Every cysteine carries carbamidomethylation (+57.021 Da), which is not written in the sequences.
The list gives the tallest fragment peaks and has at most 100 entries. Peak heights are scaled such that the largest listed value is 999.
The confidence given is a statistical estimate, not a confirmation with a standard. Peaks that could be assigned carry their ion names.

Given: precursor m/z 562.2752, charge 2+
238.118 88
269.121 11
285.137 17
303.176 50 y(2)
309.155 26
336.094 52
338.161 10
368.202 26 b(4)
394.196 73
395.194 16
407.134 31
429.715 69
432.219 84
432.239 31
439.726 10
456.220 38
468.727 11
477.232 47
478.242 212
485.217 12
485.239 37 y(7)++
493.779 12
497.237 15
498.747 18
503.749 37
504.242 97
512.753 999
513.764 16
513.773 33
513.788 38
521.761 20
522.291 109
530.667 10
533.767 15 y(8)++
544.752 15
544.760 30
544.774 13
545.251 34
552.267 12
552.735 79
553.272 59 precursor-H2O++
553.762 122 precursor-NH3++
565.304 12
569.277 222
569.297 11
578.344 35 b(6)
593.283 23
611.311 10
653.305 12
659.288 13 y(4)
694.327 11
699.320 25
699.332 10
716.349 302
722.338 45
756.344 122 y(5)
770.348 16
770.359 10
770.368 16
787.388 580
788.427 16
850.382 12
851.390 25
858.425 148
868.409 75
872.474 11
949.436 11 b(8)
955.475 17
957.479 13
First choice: GPGRPLY[+79.9663]QR
Certainty: 90%
Alternative assignments: -
Monoisotopic mass: 1122.5335 Da; Precursor error: +2.0 ppm; Order not shown by the fragments: G3-R4

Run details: Source species: Homo sapiens. Digestion enzyme: trypsin.